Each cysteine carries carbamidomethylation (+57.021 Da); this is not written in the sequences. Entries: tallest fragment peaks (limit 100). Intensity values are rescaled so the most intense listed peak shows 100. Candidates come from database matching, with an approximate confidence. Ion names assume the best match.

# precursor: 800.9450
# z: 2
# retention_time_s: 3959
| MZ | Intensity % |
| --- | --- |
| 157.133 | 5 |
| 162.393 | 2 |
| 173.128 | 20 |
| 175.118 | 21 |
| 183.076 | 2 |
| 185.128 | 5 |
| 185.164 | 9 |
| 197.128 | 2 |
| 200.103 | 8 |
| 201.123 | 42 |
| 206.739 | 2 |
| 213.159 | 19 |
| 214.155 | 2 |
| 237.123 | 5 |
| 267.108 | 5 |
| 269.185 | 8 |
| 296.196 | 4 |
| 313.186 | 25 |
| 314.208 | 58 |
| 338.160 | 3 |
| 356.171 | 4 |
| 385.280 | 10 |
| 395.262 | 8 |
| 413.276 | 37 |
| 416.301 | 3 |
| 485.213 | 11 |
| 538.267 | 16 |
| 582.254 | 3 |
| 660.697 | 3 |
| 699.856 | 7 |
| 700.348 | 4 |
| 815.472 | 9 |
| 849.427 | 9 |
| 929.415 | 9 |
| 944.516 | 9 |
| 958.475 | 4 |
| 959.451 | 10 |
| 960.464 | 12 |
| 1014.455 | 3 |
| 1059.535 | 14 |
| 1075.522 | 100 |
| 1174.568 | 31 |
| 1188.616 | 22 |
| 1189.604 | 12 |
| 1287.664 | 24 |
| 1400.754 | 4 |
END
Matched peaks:
- y7, 849.427
- y9 +PE, 1075.522
- y9^2, 538.267
- y10 +I, 1188.616
- y11 +V, 1287.664
- y12 +I, 1400.754
- b2 +TV, 201.123
- b3 +I, 314.208
- b4 +V, 413.276
- y8-H2O, 960.464
- b3-H2O, 296.196
- b4-H2O, 395.262
- a2, 173.128
- a4, 385.280
- int VI-CO, 185.164
- int VI, 213.159
Shortlist:
1. TVIVIPETQSEEKK | probable
Modifications: none
Formula: C70H121N17O25
Explained intensity: 63%
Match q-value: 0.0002
Taxon: Ruegeria pomeroyi
Apparently also in the isolation window: IAQIDDEGNEVLKR (2+), giving y1 175.118, b2 185.128, b3 313.186, y3 416.301, y7 815.472, y8 944.516, y9 1059.535, y10 1174.568

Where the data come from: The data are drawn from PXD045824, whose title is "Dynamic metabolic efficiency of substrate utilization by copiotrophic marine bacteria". Organisms in this study: Alteromonas macleodii and Ruegeria pomeroyi DSS-3. Two copiotrophic marine bacteria, Ruegeria pomeroyi DSS-3 and Alteromonas macleodii MIT1002, were grown in batch culture on glucose, acetate, or both at equal carbon equivalents. Growth, uptake, respiration and gene and protein expression were followed through the growth cycle to understand determinants of bacterial growth and carbon use efficiency. Proteomes of biological triplicates were measured by label-free LC-MS/MS. Sample conditions: strain: DSS-3; material: cells; medium: acetate. Digestion enzyme: trypsin. What were the spectra measured on? Orbitrap Fusion.